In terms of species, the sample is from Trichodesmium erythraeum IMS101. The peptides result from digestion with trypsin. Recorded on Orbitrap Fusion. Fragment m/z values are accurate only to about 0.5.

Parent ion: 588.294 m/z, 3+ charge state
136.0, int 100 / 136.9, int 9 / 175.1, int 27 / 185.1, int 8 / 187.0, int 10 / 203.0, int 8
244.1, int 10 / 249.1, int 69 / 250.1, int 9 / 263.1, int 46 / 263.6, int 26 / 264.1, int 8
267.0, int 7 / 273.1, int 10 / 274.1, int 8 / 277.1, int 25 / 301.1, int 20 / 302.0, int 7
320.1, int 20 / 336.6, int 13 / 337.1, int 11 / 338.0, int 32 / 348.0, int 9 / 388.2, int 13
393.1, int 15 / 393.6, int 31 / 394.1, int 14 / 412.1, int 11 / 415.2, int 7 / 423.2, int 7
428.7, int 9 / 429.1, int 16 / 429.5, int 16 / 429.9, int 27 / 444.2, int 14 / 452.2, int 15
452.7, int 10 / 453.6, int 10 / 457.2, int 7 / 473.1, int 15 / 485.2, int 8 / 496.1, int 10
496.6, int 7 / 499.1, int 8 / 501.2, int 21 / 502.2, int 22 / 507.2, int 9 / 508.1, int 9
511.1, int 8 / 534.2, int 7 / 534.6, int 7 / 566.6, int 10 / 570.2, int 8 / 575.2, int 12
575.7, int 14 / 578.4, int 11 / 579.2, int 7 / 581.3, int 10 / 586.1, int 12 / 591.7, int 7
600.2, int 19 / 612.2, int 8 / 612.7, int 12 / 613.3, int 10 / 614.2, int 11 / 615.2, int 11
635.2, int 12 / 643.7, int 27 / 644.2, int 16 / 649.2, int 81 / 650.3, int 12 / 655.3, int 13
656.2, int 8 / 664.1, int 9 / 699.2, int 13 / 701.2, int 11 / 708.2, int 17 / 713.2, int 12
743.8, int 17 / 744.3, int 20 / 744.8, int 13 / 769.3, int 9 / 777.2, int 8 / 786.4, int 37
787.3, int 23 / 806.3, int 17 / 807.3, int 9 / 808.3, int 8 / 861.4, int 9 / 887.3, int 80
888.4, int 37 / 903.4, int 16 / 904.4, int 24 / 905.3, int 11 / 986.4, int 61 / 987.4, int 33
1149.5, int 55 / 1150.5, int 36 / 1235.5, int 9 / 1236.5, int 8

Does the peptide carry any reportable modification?
No, nothing to report.

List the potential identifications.
#1 YLAEHYVTHFNNVR [99%]

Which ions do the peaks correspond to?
[(136.0, "immonium Y"), (175.1, "y1"), (249.1, "a2"), (274.1, "y2"), (277.1, "b2"), (320.1, "a3"), (348.0, "b3"), (388.2, "y3"), (393.6, "y6^2"), (444.2, "y7^2"), (502.2, "y4"), (534.2, "y13^3"), (575.7, "y9^2"), (614.2, "b5"), (643.7, "y10^2"), (649.2, "y5"), (650.3, "y5 isotope"), (708.2, "y11^2"), (744.3, "y12^2"), (769.3, "y6-17"), (777.2, "b6"), (786.4, "y6"), (787.3, "y6 isotope"), (887.3, "y7"), (888.4, "y7 isotope"), (986.4, "y8"), (987.4, "y8 isotope"), (1149.5, "y9"), (1150.5, "y9 isotope")]